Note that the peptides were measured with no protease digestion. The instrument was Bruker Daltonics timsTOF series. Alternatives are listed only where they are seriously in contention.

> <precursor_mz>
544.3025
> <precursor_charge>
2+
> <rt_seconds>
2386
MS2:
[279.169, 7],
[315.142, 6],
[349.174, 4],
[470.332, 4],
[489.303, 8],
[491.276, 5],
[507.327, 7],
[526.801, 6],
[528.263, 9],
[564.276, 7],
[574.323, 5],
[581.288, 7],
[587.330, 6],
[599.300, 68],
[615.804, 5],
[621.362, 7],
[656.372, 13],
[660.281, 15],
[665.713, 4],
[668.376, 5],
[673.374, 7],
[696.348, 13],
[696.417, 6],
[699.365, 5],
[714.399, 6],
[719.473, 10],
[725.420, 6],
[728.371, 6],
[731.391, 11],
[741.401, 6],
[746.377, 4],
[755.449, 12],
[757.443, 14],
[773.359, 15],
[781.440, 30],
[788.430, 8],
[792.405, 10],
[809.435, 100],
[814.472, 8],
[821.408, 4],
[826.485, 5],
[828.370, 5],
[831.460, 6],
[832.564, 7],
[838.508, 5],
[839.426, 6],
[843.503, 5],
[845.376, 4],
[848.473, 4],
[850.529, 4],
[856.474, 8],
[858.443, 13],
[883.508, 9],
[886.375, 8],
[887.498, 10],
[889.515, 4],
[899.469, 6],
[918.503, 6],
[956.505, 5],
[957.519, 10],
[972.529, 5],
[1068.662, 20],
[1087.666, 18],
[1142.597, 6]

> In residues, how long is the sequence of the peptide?
9 residues long.

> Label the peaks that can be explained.
279.169 (y(2)), 489.303 (y(4)), 581.288 (b(5)-18), 599.300 (b(5)), 696.348 (b(6)), 731.391 (y(6)), 781.440 (a(7)), 792.405 (b(7)-17), 809.435 (b(7)), 956.505 (b(8))

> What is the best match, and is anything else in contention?
KVEQNPLFL
ID confidence: high, 85%
Close rivals: VQSNAVPLFL (very low, 15%)

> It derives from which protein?
T cell receptor alpha variable 39 (TRAV39, A0A0B4J263), residues 21 to 29.

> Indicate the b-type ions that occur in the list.
b5, b6, b7 and b8.

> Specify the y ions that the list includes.
y2, y4 and y6.

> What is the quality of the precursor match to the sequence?
The calculated value is m/z 544.3109, and the resulting error is -15.5 ppm.